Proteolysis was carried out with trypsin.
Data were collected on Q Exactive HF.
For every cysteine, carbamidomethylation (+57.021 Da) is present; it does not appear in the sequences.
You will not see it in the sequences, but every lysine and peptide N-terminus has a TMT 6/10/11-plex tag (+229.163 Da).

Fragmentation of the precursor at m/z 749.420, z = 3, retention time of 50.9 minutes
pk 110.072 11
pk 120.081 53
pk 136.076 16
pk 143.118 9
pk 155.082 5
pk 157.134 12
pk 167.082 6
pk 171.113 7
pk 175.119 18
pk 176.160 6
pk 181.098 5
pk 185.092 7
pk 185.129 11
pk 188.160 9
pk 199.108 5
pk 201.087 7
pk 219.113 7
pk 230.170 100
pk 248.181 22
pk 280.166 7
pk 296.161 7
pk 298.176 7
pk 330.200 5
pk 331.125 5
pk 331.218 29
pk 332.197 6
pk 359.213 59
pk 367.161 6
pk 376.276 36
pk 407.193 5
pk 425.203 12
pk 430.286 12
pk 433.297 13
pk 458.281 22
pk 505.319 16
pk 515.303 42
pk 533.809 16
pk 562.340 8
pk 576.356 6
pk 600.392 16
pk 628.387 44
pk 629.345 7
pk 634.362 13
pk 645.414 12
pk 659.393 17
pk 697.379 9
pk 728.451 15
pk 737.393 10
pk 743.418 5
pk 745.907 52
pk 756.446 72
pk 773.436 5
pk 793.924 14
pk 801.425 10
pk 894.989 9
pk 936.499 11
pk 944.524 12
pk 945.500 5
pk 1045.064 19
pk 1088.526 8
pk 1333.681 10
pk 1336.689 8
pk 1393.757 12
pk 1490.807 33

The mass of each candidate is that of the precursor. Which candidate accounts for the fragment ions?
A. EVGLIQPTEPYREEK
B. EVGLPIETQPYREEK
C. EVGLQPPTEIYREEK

Option C: EVGLQPPTEIYREEK.

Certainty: secure, 99%
What each peak is: 376.28 y1 +K, 505.32 y2 +E, 634.36 y3 +E, 533.81 y6++ +IYR, 1393.76 y9 +PTE, 697.38 y9++, 1490.81 y10 +P, 745.91 y10++, 894.99 y13++ +GLQ, 944.52 y14++ +V, 359.21 b1 +E, 458.28 b2 +V, 515.30 b3 +G, 628.39 b4 +L, 756.45 b5 +Q, 773.44 y4-NH3, 936.50 y5-NH3, 737.39 y10-NH3++, 801.43 y11-NH3++, 331.22 a1, 430.29 a2, 600.39 a4, 728.45 a5, 743.42 p-H2O+++, 143.12 internal-GL-CO, 171.11 internal-GL, 181.10 internal-PT-H2O, 199.11 internal-PT, 296.16 internal-PPT, 425.20 internal-PPTE, 136.08 Y immonium, 230.17 cleaved tag